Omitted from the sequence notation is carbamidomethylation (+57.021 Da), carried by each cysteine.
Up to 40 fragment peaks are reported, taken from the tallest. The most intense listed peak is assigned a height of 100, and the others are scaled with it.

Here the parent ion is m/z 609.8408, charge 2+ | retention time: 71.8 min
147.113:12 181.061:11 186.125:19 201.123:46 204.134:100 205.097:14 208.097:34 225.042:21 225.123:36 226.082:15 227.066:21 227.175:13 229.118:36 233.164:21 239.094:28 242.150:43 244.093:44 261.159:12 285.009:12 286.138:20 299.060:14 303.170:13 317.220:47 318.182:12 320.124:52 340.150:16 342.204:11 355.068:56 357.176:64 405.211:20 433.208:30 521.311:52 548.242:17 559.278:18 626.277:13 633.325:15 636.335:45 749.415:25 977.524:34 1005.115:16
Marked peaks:
147.113: y1
204.134: y2
317.220: y3
521.311: y5
261.159: y5++
636.335: y6
749.415: y7
977.524: y9
242.150: b2
357.176: b3
186.125: y2-H2O
225.123: b2-NH3
340.150: b3-NH3
201.123: internal-DL-CO
205.097: internal-GF
227.175: internal-LL
229.118: internal-DL
244.093: internal-QD
286.138: internal-LDG
318.182: internal-GFI
320.124: internal-DGF
342.204: internal-DLL
433.208: internal-LDGF
Top candidate: LQDLLDGFIGK
Chance of being right: 0.99
Modifications: none
Elemental formula: C56H91N13O17
Theoretical neutral mass: 1217.6656 Da
Precursor mass error: +1.2 ppm
Source protein: Eukaryotic translation initiation factor 5 (MMYC01_203137, A0A175W7M9)
Protein positions: 87-97
Taxon: Madurella mycetomatis

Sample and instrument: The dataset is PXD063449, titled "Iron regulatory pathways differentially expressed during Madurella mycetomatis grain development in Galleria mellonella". Sample origin: Madurella mycetomatis. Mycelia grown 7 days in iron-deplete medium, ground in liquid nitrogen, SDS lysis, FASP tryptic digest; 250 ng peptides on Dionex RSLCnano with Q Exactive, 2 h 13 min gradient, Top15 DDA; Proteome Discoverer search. The proteins were cleaved with trypsin. Fragmentation was carried out by HCD, with Q Exactive as the instrument.